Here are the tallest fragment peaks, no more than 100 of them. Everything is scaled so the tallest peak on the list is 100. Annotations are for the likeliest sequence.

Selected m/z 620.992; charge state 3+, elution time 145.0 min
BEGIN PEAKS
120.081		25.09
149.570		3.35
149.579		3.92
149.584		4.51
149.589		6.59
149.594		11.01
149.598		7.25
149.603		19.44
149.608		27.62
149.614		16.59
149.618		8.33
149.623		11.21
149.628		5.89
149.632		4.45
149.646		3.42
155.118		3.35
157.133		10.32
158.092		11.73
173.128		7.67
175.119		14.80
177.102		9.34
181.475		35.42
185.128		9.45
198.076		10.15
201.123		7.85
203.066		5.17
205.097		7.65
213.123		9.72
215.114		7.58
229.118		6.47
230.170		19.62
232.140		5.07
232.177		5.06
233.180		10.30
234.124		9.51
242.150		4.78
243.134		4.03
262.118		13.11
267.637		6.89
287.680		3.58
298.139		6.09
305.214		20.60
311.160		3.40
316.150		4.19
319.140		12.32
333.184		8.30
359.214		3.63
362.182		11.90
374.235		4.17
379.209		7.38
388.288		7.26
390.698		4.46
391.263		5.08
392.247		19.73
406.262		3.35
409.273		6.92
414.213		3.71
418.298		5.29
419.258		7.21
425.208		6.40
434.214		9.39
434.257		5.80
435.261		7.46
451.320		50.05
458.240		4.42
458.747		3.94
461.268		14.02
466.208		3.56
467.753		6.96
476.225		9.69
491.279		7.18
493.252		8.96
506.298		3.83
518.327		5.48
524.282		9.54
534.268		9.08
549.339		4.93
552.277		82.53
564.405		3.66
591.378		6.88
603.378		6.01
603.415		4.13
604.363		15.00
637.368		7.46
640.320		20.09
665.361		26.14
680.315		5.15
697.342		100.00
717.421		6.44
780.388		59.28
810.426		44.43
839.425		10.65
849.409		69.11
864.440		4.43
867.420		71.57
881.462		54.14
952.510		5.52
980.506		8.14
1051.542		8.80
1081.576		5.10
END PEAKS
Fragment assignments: 175.119 y1 | 232.140 y2 | 379.209 y3 | 493.252 y4 | 640.320 y5 | 697.342 y6 | 810.426 y7 | 881.462 y8 | 1081.576 y10 | 392.247 b1 | 552.277 b2 | 665.361 b3 | 780.388 b4 | 867.420 b5 | 980.506 b6 | 1051.542 b7 | 158.092 y1-NH3 | 215.114 y2-NH3 | 362.182 y3-NH3 | 476.225 y4-NH3 | 680.315 y6-NH3 | 864.440 y8-NH3 | 534.268 b2-H2O | 849.409 b5-H2O | 524.282 a2 | 637.368 a3 | 839.425 a5 | 952.510 a6 | 157.133 internal IA-CO | 173.128 internal SI-CO | 177.102 internal GF-CO | 185.128 internal IA | 201.123 internal SI | 203.066 internal DS | 205.097 internal GF | 229.118 internal LD | 234.124 internal FN-CO | 242.150 internal ALG | 262.118 internal FN | 298.139 internal LDS-H2O | 316.150 internal LDS | 319.140 internal GFN | 466.208 internal GFNF | 120.081 Imm-F | 305.214 cleaved tag
Peptide candidates:
1. (tmtpro)-SC(cam)LDSIALGFNFGR: 99%
Calculated mass: 1859.9525 Da; Share of listed intensity explained: 64%; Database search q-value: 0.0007

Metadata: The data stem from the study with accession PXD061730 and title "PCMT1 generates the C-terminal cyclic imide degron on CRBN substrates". Species listed for the study: Homo sapiens and Mus musculus. Experimental condition: run type: fraction series; material: hippocampus; tmt channels: wild type and Crbn knockout mice (4 each); fraction: 4. The protein sample was treated with trypsin for digestion. Fragmentation by HCD; spectra measured on Orbitrap Eclipse.